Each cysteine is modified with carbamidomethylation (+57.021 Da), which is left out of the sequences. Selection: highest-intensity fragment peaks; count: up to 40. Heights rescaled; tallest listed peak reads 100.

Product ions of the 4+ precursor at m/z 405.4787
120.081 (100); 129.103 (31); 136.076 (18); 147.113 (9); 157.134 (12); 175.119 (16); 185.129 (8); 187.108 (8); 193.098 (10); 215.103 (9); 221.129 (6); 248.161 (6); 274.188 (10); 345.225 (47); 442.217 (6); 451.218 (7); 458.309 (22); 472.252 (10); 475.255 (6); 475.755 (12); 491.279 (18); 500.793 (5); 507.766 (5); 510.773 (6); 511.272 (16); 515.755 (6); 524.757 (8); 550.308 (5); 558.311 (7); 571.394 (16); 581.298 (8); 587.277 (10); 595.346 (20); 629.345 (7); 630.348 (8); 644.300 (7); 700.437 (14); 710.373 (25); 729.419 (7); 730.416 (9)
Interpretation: FTRVDN(deam)GKELIAVR 0.98
Mods: deamidation on N6; Calculated monoisotopic mass: 1617.8839 Da; Error: +1.1 ppm; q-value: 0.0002; Organism: Mus musculus; Precursor neutral mass: 1617.886 Da; Residues the ladder does not order: T2-V4, N6-K8
Fragment matches:
120.081 (100) = F immonium; 129.103 (31) = ?; 136.076 (18) = ?; 147.113 (9) = ?; 157.134 (12) = internal-IA-CO; 175.119 (16) = y1; 185.129 (8) = internal-IA; 187.108 (8) = internal-VD-CO; 193.098 (10) = ?; 215.103 (9) = internal-VD; 221.129 (6) = a2; 248.161 (6) = ?; 274.188 (10) = y2; 345.225 (47) = y3; 442.217 (6) = ?; 451.218 (7) = ?; 458.309 (22) = y4; 472.252 (10) = internal-TRVD; 475.255 (6) = ?; 475.755 (12) = ?; 491.279 (18) = y13³⁺; 500.793 (5) = y9²⁺; 507.766 (5) = ?; 510.773 (6) = ?; 511.272 (16) = ?; 515.755 (6) = b9-H2O²⁺; 524.757 (8) = b9²⁺; 550.308 (5) = ?; 558.311 (7) = y10²⁺; 571.394 (16) = y5; 581.298 (8) = b10²⁺; 587.277 (10) = ?; 595.346 (20) = ?; 629.345 (7) = ?; 630.348 (8) = ?; 644.300 (7) = ?; 700.437 (14) = y6; 710.373 (25) = ?; 729.419 (7) = ?; 730.416 (9) = ?

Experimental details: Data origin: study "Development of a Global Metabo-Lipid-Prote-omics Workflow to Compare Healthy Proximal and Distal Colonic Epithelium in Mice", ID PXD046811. The origin of the sample is Mus musculus. The sample: genotype: wild type; health: healthy. Proteolysis: trypsin. Acquisition: HCD on Q Exactive HF-X.